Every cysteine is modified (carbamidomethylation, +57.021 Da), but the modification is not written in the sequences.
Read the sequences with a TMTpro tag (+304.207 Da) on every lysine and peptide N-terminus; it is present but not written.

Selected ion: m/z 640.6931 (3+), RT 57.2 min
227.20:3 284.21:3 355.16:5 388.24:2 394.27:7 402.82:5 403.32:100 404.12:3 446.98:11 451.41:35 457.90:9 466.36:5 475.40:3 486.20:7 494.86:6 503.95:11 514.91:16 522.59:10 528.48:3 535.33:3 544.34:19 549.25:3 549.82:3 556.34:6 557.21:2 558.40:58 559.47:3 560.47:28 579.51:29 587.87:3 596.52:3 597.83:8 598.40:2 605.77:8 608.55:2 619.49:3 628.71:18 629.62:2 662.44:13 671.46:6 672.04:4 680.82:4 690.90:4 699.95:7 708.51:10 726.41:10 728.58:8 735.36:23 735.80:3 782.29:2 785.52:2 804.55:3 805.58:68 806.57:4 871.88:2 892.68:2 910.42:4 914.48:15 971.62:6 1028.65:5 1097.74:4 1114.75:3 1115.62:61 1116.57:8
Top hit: AALPAGEGGSPEGAK
Conf.: 99%
Could also be: -
Elemental formula: C71[13C]14H140N18[15N]4O27 | Calculated monoisotopic mass: 1919.0609 Da | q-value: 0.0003 | Observed mass: 1919.057 Da | Order taken from the database: A1-L3, P4-A5
Fragment annotation:
ion	m/z
y_1	451.41
y_2	522.59
y_3	579.51
y_4	708.51
y_5	805.58
y_5^2	403.32
y_6	892.68
y_6^2	446.98
y_7^2	475.40
y_8^2	503.95
b_3	560.47
b_5	728.58
b_6	785.52
b_7	914.48
b_7^2	457.90
b_8	971.62
b_9	1028.65
b_9^2	514.91
b_10	1115.62
b_10^2	558.40
b_12^2	671.46
b_13^2	699.95
b_14^2	735.36
b_11-18^2	597.83
b_12-18^2	662.44
b_13-18^2	690.90
b_14-18^2	726.41
y_5 M+1	806.57
b_10 M+1	1116.57

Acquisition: Material from Mus musculus was analysed. The sample: material: retina; mixed conditions: nine mouse strains at 4, 12 and 18 months, both sexes, plus pooled carrier channel. The enzyme used for digestion was trypsin. Measured on Orbitrap Eclipse (CID). Expect fragment mass errors of up to 0.5 m/z.